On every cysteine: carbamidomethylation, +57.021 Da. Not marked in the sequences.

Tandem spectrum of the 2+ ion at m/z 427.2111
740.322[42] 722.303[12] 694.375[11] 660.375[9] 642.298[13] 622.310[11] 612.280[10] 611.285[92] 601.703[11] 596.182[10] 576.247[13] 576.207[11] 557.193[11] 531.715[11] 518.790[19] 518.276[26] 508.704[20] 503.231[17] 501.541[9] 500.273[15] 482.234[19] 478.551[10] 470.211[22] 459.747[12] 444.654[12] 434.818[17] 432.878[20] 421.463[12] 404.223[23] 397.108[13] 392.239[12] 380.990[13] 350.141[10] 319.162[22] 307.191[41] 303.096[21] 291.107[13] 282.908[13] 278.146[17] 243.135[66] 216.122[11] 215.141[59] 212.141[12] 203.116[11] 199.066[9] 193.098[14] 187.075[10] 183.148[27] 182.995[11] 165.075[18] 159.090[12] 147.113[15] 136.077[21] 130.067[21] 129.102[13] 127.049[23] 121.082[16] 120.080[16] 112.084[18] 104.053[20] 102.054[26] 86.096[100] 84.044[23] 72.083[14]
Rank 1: LEEGFMK
How sure: 0.90
Formula: C38H60N8O12S; Calculated mass: 852.4051 Da; Mass error: +2.9 ppm; Matched intensity: 38%; Bond coverage: 4 of 6; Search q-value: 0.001; Source protein: Dihydrolipoamide dehydrogenase (pdhD, I3RBH1); Residues: 385-391; Protein's organism: Haloferax mediterranei
Labelled peaks: 86.10 [Imm-L/I] | 611.29 [y5] | 243.14 [b2] | 215.14 [a2] | 740.32 [y6] | 102.05 [Imm-E] | 84.04 [Imm-E-H2O] | 104.05 [Imm-M] | 482.23 [y4] | 120.08 [Imm-F] | 147.11 [y1] | 129.10 [y1-H2O]

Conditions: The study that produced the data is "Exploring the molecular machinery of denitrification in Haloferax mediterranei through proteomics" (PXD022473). Species: Haloferax mediterranei ATCC 33500. Enzymatic digestion was performed using trypsin. Ions fragmented via CID.